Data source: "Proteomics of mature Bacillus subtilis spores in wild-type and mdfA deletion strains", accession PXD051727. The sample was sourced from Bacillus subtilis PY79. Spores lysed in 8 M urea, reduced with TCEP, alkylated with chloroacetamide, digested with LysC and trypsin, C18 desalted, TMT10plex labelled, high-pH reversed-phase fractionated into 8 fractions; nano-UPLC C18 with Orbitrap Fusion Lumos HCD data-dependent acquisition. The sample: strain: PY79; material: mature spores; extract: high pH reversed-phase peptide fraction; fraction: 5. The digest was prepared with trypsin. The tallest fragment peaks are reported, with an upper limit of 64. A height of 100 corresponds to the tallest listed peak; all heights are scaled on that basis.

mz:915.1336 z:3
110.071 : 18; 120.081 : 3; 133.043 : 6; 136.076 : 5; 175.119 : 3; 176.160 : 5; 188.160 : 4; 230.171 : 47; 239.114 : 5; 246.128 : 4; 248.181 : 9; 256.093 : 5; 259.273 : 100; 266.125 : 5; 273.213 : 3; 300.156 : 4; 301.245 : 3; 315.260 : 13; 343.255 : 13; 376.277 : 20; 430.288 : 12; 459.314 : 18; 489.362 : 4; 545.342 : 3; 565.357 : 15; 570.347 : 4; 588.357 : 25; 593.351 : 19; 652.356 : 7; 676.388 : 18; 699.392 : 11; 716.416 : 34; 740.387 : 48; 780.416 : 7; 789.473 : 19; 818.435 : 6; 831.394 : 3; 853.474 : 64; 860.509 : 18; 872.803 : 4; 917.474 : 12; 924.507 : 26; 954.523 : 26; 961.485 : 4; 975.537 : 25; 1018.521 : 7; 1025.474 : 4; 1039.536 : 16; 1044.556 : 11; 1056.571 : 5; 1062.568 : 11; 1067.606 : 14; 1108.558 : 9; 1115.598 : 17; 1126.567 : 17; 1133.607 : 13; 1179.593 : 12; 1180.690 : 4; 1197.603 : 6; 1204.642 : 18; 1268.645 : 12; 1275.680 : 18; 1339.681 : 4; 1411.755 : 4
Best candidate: (tmt)-ISYM(ox)LADSAAAC(cam)LLTHQEM(ox)K(tmt) (99%)
Modified residues: a TMT 6/10/11-plex tag on the N-terminus, oxidation on M4, carbamidomethylation on C12, oxidation on M19 and a TMT 6/10/11-plex tag on K20
Theoretical neutral mass: 2742.3796 Da
Mass error: -0.2 ppm
Bond coverage: 16 of 19
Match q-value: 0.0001
Organism: Bacillus subtilis
Residues whose order the peaks leave open: C12-L14, E18-M19
Annotated peaks:
110.071 : 18 "imm. H"; 120.081 : 3 "?"; 133.043 : 6 "imm. C(cam)"; 136.076 : 5 "imm. Y"; 175.119 : 3 "?"; 176.160 : 5 "?"; 188.160 : 4 "?"; 230.171 : 47 "tag ion"; 239.114 : 5 "?"; 246.128 : 4 "?"; 248.181 : 9 "?"; 256.093 : 5 "?"; 259.273 : 100 "?"; 266.125 : 5 "?"; 273.213 : 3 "?"; 300.156 : 4 "internal LAD"; 301.245 : 3 "?"; 315.260 : 13 "a1"; 343.255 : 13 "b1"; 376.277 : 20 "y1"; 430.288 : 12 "b2"; 459.314 : 18 "y2-CH4SO"; 489.362 : 4 "?"; 545.342 : 3 "?"; 565.357 : 15 "a3"; 570.347 : 4 "?"; 588.357 : 25 "y3-CH4SO"; 593.351 : 19 "b3"; 652.356 : 7 "y3"; 676.388 : 18 "b4-CH4SO"; 699.392 : 11 "?"; 716.416 : 34 "y4-CH4SO"; 740.387 : 48 "b4"; 780.416 : 7 "y4"; 789.473 : 19 "b5-CH4SO"; 818.435 : 6 "?"; 831.394 : 3 "?"; 853.474 : 64 "b5"; 860.509 : 18 "b6-CH4SO"; 872.803 : 4 "?"; 917.474 : 12 "y5"; 924.507 : 26 "b6"; 954.523 : 26 "y6-CH4SO"; 961.485 : 4 "?"; 975.537 : 25 "b7-CH4SO"; 1018.521 : 7 "y6"; 1025.474 : 4 "?"; 1039.536 : 16 "b7"; 1044.556 : 11 "?"; 1056.571 : 5 "?"; 1062.568 : 11 "b8-CH4SO"; 1067.606 : 14 "y7-CH4SO"; 1108.558 : 9 "b8-H2O"; 1115.598 : 17 "?"; 1126.567 : 17 "b8"; 1133.607 : 13 "b9-CH4SO"; 1179.593 : 12 "b9-H2O"; 1180.690 : 4 "y8-CH4SO"; 1197.603 : 6 "b9"; 1204.642 : 18 "b10-CH4SO"; 1268.645 : 12 "b10"; 1275.680 : 18 "b11-CH4SO"; 1339.681 : 4 "b11"; 1411.755 : 4 "y10-CH4SO"